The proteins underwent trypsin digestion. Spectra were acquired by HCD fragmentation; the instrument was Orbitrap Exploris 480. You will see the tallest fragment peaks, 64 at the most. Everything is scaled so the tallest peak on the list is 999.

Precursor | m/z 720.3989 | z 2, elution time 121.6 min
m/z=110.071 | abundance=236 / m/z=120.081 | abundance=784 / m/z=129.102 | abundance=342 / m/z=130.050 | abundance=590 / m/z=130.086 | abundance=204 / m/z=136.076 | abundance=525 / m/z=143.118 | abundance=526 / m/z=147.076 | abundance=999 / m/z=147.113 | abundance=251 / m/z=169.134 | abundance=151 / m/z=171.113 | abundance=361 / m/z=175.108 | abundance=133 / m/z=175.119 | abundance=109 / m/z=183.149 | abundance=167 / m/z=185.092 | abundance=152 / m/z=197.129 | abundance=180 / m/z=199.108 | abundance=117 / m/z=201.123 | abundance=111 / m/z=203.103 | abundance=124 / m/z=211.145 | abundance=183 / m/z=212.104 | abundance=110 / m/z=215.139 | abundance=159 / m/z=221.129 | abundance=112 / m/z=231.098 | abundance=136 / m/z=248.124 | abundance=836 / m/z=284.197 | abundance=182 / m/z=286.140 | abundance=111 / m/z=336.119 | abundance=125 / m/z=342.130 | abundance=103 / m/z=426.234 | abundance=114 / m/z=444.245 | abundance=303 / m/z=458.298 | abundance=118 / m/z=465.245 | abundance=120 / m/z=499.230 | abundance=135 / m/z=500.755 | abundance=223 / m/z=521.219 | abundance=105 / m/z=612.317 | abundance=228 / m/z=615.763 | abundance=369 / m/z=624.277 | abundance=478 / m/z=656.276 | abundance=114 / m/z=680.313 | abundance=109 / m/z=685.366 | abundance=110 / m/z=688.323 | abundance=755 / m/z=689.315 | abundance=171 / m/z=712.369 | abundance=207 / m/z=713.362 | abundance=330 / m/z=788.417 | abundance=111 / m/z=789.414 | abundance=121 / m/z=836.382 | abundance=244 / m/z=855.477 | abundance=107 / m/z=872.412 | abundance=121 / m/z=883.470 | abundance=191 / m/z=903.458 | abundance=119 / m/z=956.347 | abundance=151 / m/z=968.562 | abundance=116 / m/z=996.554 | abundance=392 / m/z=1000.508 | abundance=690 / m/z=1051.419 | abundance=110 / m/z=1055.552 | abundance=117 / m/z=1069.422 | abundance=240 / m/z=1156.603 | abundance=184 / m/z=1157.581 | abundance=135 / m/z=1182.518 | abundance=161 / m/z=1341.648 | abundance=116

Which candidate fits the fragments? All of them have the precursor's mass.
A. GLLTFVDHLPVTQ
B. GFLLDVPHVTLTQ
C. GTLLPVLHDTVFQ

Select A (GLLTFVDHLPVTQ). b and y ions with a match: 9 for A, 2 for B and 2 for C.

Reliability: 0.99
Peak labels: 147.08 [y1] | 248.12 [y2] | 120.08 [Imm-F] | 130.05 [y1-NH3] | 143.12 [a2] | 996.55 [b9] | 171.11 [b2] | 444.25 [y4] | 110.07 [Imm-H] | 883.47 [b8] | 1156.60 [y10] | 284.20 [b3] | 231.10 [y2-NH3] | 499.23 [internal-FVDH] | 465.25 [internal-VDHL] | 1055.55 [y9] | 968.56 [a9] | 426.23 [y4-H2O] | 855.48 [a8]